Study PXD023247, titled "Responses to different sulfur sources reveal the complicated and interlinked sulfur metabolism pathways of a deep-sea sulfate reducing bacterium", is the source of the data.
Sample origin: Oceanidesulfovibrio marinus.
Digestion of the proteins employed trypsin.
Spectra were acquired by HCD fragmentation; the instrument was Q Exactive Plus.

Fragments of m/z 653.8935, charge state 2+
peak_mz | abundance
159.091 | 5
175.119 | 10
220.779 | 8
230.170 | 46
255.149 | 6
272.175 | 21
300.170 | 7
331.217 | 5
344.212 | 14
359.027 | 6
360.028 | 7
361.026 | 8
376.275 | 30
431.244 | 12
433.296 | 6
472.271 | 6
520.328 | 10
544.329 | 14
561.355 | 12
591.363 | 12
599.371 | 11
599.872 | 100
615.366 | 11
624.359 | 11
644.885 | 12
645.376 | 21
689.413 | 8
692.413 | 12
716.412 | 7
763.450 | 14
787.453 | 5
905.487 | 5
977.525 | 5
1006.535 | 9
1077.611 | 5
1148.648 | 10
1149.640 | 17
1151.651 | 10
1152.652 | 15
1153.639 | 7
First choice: (+229.16)-NSLATASGK(+229.16)
Estimated probability: 99%
Close rivals: none
Mods: a TMT 6/10/11-plex tag on the N-terminus and a TMT 6/10/11-plex tag on K9 | Precursor error: +5.1 ppm | Intensity explained: 42%
Peak identities: 230.17 [cleaved tag] | 376.28 [y1] | 645.38 [parent-NH3++] | 544.33 [b3] | 344.21 [b1] | 763.45 [y6] | 692.41 [y5] | 431.24 [b2] | 644.89 [parent-H2O++] | 591.36 [y4] | 615.37 [b4] | 520.33 [y3] | 716.41 [b5] | 433.30 [y2] | 787.45 [b6]